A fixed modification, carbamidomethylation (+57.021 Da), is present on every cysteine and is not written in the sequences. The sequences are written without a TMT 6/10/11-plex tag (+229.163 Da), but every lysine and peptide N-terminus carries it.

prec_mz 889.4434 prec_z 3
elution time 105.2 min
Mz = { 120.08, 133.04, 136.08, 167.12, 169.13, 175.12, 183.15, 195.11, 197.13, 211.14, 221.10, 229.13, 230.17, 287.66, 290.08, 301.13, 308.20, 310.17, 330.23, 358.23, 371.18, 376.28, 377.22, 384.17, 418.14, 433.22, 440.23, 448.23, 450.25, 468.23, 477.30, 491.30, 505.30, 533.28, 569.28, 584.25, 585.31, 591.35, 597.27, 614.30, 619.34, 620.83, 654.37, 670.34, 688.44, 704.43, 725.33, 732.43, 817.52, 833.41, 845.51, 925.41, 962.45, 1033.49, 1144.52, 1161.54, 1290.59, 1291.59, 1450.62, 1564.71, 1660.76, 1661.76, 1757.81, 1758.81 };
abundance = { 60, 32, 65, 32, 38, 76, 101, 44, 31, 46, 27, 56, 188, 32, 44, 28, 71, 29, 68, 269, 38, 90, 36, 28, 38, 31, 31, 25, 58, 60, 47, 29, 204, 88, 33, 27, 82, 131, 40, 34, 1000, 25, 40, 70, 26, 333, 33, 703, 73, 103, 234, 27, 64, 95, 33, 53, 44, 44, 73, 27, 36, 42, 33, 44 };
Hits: {"QFNLIPPICEQAEYHM[+15.9949]FQR": "90%"}
Modifications: oxidation on M16
Chemical formula: C117[13C]4H181N30[15N]O33S2
Calculated monoisotopic mass: 2665.2984 Da
Share of listed intensity explained: 86%
Bond coverage: 7 of 18
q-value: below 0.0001
Source protein: Voltage-gated potassium channel subunit beta-2 (Kcnab2, P62482)
Neutral mass: 2665.308 Da
Annotation:
ion	m/z
imm. F	120.08
imm. C(cam)	133.04
imm. Y	136.08
int(PP-CO)	167.12
y1	175.12
int(IP-CO)	183.15
int(PP)	195.11
int(IP)	211.14
whole tag	230.17
int(CE)	290.08
int(YH)	301.13
int(IPP)	308.20
a1	330.23
b1	358.23
int(PIC)	371.18
int(CEQ)	418.14
y3-NH3	433.22
y3	450.25
int(PPIC)	468.23
a2	477.30
b2	505.30
y4-CH4SO	533.28
a3	591.35
int(PPICE)	597.27
b3	619.34
y5-CH4SO	670.34
a4	704.43
int(PPICEQ)	725.33
b4	732.43
a5	817.52
y6-CH4SO	833.41
b5	845.51
y7-CH4SO	962.45
y8-CH4SO	1033.49
y9-CH4SO	1161.54
y10-CH4SO	1290.59
y10-CH4SO isotope	1291.59
y11-CH4SO	1450.62
y13-CH4SO	1660.76
y13-CH4SO isotope	1661.76
y14-CH4SO	1757.81
y14-CH4SO isotope	1758.81

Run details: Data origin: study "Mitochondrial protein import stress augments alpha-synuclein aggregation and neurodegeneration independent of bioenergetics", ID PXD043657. The biological material was derived from Mus musculus. Sample conditions: material: spinal cord, Triton X-100 insoluble fraction; extract: 0.5% Triton X-100 insoluble fraction. Protease used: trypsin. Spectra were acquired on Orbitrap Fusion Lumos.